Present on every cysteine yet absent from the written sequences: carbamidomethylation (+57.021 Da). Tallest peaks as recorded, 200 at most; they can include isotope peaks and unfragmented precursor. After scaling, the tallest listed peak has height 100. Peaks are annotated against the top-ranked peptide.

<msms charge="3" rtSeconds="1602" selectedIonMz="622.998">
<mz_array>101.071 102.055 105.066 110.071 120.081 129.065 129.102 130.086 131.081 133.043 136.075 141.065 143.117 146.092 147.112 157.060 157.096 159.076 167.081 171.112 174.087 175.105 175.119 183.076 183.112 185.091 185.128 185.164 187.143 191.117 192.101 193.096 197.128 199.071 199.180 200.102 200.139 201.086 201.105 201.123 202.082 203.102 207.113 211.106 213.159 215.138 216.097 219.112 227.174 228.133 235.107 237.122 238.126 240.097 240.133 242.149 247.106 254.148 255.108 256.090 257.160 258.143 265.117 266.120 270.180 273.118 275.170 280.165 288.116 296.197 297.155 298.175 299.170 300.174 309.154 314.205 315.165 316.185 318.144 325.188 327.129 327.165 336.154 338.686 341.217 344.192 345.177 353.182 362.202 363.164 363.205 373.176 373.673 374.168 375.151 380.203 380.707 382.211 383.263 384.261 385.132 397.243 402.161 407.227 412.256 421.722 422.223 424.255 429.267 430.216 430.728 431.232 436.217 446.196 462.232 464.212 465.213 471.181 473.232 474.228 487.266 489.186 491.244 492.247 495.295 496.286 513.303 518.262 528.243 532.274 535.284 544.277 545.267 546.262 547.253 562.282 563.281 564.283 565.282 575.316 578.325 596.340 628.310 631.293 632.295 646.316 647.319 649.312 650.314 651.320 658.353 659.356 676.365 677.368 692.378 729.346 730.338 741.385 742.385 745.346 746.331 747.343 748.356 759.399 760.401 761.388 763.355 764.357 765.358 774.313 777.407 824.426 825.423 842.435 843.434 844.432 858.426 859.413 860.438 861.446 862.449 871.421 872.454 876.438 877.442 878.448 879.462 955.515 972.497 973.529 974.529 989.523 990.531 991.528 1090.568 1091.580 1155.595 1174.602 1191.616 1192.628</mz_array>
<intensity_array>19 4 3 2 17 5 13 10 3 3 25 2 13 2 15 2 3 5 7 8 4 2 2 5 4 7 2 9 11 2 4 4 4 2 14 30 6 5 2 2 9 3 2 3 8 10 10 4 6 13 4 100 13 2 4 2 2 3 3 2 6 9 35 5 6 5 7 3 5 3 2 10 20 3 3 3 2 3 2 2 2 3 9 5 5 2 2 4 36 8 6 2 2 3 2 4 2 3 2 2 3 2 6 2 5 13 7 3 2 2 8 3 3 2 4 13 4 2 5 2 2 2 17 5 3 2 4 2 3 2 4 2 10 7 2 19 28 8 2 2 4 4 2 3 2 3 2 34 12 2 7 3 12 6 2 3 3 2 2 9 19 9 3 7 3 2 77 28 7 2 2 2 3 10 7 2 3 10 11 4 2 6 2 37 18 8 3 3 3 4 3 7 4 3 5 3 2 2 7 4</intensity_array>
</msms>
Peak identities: 147.112: y1 +K, 275.170: y2 +Q, 362.202: y3 +S, 491.244: y4 +E, 562.282: y5 +A, 649.312: y6 +S, 763.355: y7 +N, 876.438: y8 +I, 989.523: y9 +L, 1090.568: y10 +T, 1191.616: y11 +T, 265.117: b2 +TY, 336.154: b3 +A, 464.212: b4 +Q, 563.281: b5 +V, 676.365: b6 +I, 777.407: b7 +T, 129.102: y1-H2O, 130.086: y1-NH3, 257.160: y2-H2O, 258.143: y2-NH3, 344.192: y3-H2O, 345.177: y3-NH3, 473.232: y4-H2O, 745.346: y7-H2O, 746.331: y7-NH3, 373.176: y7-H2O(2+), 858.426: y8-H2O, 859.413: y8-NH3, 972.497: y9-NH3, 247.106: b2-H2O, 318.144: b3-H2O, 545.267: b5-H2O, 658.353: b6-H2O, 759.399: b7-H2O, 973.529: b9-H2O, 237.122: a2, 436.217: a4, 535.284: a5, 131.081: internal SA-CO, 141.065: internal SA-H2O, 159.076: internal SA, 174.087: internal NS-CO, 183.076: internal AE-H2O, 185.091: internal TT-H2O, 185.164: internal VI-CO, 187.143: internal IT-CO, 197.128: internal IT-H2O, 199.180: internal LI-CO, 200.102: internal AQ, 200.139: internal QV-CO, 201.086: internal AE, 202.082: internal NS, 203.102: internal TT, 207.113: internal YA-CO, 213.159: internal VI, 215.138: internal IT, 216.097: internal SQ, 227.174: internal LI, 228.133: internal QV, 235.107: internal YA, 255.108: internal NSA-H2O, 273.118: internal NSA, 288.116: internal SAE, 296.197: internal VIT-H2O, 297.155: internal INS-H2O, 298.175: internal ITT-H2O, 299.170: internal AQV, 314.205: internal VIT, 315.165: internal INS, 316.185: internal ITT, 341.217: internal QVI, 363.164: internal YAQ, 375.151: internal SAES, 402.161: internal NSAE, 412.256: internal AQVI, 429.267: internal ITTL, 462.232: internal YAQV, 101.071: imm. Q, 102.055: imm. E, 136.075: imm. Y, 201.105: internal AQ 13C, 238.126: a2 13C, 266.120: b2 13C, 300.174: internal AQV 13C, 363.205: y3 13C, 465.213: b4 13C, 492.247: y4 13C, 564.283: b5 13C, 565.282: b5 13C2, 650.314: y6 13C, 651.320: y6 13C2, 659.356: b6-H2O 13C, 677.368: b6 13C, 760.401: b7-H2O 13C, 764.357: y7 13C, 765.358: y7 13C2, 877.442: y8 13C, 878.448: y8 13C2, 974.529: b9-H2O 13C, 990.531: y9 13C, 991.528: y9 13C2, 1091.580: y10 13C, 1192.628: y11 13C
Leading candidate: TYAQVITTLINSAESQK
Estimated probability: 0.99
Monoisotopic mass: 1865.9735 Da | Cleavages seen: 15 of 16 | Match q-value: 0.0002

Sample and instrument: The enzyme used for digestion was trypsin. Instrument: Q Exactive HF, HCD.